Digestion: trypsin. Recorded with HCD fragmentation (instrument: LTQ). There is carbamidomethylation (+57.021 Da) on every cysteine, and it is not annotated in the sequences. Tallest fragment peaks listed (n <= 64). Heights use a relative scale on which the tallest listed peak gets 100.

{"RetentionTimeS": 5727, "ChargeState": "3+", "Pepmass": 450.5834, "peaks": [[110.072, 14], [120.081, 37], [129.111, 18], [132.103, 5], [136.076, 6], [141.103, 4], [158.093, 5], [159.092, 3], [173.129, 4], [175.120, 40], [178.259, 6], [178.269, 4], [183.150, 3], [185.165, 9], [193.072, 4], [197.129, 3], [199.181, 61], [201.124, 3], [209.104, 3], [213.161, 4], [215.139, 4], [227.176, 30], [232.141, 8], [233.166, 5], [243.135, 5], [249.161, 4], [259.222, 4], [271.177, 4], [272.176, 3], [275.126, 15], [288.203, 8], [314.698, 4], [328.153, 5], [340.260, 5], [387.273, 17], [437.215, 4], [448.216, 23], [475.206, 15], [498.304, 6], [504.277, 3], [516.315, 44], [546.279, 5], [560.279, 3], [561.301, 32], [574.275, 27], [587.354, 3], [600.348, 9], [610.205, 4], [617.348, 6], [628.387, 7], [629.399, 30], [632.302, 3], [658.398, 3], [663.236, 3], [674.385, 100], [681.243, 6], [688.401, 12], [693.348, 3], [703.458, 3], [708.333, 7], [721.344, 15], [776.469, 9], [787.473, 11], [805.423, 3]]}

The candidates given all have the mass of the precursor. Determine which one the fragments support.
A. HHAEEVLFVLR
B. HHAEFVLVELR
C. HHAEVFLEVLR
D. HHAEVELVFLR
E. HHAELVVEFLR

HHAEVFLEVLR, labeled C. How many b and y ions does each candidate match? 5 for A, 7 for B, 10 for C, 6 for D and 4 for E.

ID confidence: 0.99
Interpreted peaks: y(4) (516.315), y(1) (175.120), imm(F) (120.081), y(5) (629.399), b(5) (574.275), y(3) (387.273), b(4) (475.206), b(6) (721.344), b(2) (275.126), imm(H) (110.072), y(6) (776.469), y(2) (288.203), y(4)-H2O (498.304), a(5) (546.279), y(1)-NH3 (158.093), b(3)-H2O (328.153), y(2)-NH3 (271.177), internal HAEV (437.215), a(6) (693.348)